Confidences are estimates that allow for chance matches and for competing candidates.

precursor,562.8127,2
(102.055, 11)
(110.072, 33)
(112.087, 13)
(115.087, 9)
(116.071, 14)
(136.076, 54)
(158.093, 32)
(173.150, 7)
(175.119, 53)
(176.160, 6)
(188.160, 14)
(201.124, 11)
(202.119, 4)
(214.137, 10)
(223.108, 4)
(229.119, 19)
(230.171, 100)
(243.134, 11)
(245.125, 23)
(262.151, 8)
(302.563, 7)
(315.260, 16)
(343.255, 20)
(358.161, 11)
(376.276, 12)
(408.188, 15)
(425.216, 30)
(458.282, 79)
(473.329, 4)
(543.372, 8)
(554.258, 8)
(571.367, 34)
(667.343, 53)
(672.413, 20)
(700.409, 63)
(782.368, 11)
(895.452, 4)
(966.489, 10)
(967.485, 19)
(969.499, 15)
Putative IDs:
- [+229.1629]-LDLEYSR - very strong, 99%
Modified residues: a TMT 6/10/11-plex tag on the N-terminus
Calculated monoisotopic mass: 1123.6076 Da
Intensity explained: 80%
Bonds covered: 6 of 6
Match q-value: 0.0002
Protein: Evolutionarily conserved signaling intermediate in Toll pathway, mitochondrial (Ecsit, Q9QZH6)
Species: Mus musculus
Measured neutral mass: 1123.611 Da
Matched peaks:
(102.055, 11) imm(E)
(110.072, 33) unknown
(112.087, 13) imm(R-NH3)
(115.087, 9) unknown
(116.071, 14) unknown
(136.076, 54) imm(Y)
(158.093, 32) y1-NH3
(173.150, 7) unknown
(175.119, 53) y1
(176.160, 6) unknown
(188.160, 14) unknown
(201.124, 11) int DL-CO
(202.119, 4) unknown
(214.137, 10) unknown
(223.108, 4) unknown
(229.119, 19) int DL
(230.171, 100) tag ion
(243.134, 11) int LE
(245.125, 23) y2-NH3
(262.151, 8) y2
(302.563, 7) unknown
(315.260, 16) a1
(343.255, 20) b1
(358.161, 11) int DLE
(376.276, 12) unknown
(408.188, 15) y3-NH3
(425.216, 30) y3
(458.282, 79) b2
(473.329, 4) unknown
(543.372, 8) a3
(554.258, 8) y4
(571.367, 34) b3
(667.343, 53) y5
(672.413, 20) a4
(700.409, 63) b4
(782.368, 11) y6
(895.452, 4) unknown
(966.489, 10) unknown
(967.485, 19) unknown
(969.499, 15) unknown

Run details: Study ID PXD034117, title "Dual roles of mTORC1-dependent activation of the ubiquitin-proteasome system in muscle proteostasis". Organism(s): Mus musculus. Recorded for this sample: material: skeletal muscle. Digestion enzyme: trypsin. The spectra were recorded on Q Exactive HF.